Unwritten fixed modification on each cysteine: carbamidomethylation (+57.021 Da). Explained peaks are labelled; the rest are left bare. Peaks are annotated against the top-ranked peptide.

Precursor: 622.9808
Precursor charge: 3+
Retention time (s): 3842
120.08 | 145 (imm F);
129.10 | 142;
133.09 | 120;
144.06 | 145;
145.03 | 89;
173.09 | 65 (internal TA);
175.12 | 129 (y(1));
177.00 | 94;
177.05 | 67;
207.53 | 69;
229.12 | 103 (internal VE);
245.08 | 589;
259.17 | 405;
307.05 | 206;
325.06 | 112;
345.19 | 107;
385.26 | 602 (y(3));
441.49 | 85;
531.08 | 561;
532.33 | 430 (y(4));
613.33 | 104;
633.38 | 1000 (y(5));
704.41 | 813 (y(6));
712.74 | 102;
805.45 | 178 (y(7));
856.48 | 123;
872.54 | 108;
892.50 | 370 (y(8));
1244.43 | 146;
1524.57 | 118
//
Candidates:
* EKGSVESNGSSTATFPLR, 90%
Theoretical neutral mass: 1865.9119 Da
Precursor error: +4.6 ppm
Species: Homo sapiens

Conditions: Taxon: Homo sapiens. Digest: trypsin. Fragmentation method: HCD.